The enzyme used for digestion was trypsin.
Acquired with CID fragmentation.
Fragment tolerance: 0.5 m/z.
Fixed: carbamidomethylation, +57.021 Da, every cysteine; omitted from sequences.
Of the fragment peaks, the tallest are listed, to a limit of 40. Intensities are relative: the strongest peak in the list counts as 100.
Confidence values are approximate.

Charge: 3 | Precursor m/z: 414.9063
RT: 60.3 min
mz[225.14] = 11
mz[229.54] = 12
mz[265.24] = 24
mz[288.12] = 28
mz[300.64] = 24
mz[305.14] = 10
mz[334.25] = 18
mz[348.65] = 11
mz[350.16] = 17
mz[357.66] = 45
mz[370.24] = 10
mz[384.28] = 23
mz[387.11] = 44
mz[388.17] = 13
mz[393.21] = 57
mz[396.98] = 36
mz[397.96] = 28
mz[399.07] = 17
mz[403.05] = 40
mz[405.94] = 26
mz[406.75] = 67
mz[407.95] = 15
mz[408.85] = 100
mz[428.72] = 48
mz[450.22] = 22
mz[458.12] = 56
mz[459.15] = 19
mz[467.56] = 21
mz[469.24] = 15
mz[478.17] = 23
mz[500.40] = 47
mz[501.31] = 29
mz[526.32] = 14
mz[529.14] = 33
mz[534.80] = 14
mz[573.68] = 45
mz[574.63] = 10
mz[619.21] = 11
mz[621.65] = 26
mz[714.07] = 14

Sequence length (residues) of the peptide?
Its length is 12 residues.

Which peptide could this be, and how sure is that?
#1 EITAEVAAAVLR, 99%

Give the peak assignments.
229.54 is y4 2+; 265.24 is y5 2+; 288.12 is y2; 300.64 is y6 2+; 348.65 is b7-H2O 2+; 350.16 is y7 2+; 357.66 is b7 2+; 384.28 is b8-H2O 2+; 387.11 is y3; 388.17 is y3 13C; 393.21 is b8 2+; 408.85 is precursor-H2O 3+; 428.72 is b9 2+; 450.22 is y9 2+; 458.12 is y4; 459.15 is y4 13C; 469.24 is b10-H2O 2+; 478.17 is b10 2+; 529.14 is y5; 534.80 is b11 2+; 714.07 is b7

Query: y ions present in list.
y2, y3, y4, y5, y6, y7 and y9.

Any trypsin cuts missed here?
There are none.